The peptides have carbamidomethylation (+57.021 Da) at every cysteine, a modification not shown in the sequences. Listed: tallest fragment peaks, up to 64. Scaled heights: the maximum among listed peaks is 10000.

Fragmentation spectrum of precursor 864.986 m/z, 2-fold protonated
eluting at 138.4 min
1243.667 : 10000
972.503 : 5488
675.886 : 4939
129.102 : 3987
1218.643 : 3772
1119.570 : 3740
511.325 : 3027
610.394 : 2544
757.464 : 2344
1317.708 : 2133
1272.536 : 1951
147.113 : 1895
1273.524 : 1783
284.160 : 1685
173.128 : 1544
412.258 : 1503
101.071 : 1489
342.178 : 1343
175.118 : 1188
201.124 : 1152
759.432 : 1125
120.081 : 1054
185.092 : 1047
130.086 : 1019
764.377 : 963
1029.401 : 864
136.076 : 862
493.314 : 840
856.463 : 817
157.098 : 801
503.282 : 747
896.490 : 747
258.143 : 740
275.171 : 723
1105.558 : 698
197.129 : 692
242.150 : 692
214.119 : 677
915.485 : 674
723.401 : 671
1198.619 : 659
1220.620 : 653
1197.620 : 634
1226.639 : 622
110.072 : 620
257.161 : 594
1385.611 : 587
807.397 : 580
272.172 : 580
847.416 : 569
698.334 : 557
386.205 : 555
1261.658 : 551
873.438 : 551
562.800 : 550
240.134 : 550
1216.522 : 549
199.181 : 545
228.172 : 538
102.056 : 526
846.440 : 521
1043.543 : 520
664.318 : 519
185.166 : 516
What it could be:
1. SPVKVVFPSGEVVEQK - confident, 99%
Calculated mass: 1727.9458 Da; Bond coverage: 9 of 15; Species: Homo sapiens; Observed mass: 1727.957 Da
Matched peaks: 101.071 Q immonium | 102.056 E immonium | 120.081 F immonium | 129.102 y1-18 | 130.086 y1-17 | 147.113 y1 | 157.098 a2 | 185.092 b2 | 197.129 internal PV | 228.172 internal VK | 257.161 y2-18 | 258.143 y2-17 | 275.171 y2 | 284.160 b3 | 386.205 y3-18 | 412.258 b4 | 493.314 b5-18 | 503.282 y4 | 511.325 b5 | 610.394 b6 | 723.401 y13^2 | 757.464 b7 | 856.463 parent-17^2 | 972.503 y9 | 1119.570 y10 | 1218.643 y11 | 1317.708 y12

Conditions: The material is from Homo sapiens. Recorded for this sample: strain: HCC1937; material: cells; extract: HLA class I bound peptides (immunoprecipitation); method: Q Exactive. Ions fragmented via HCD.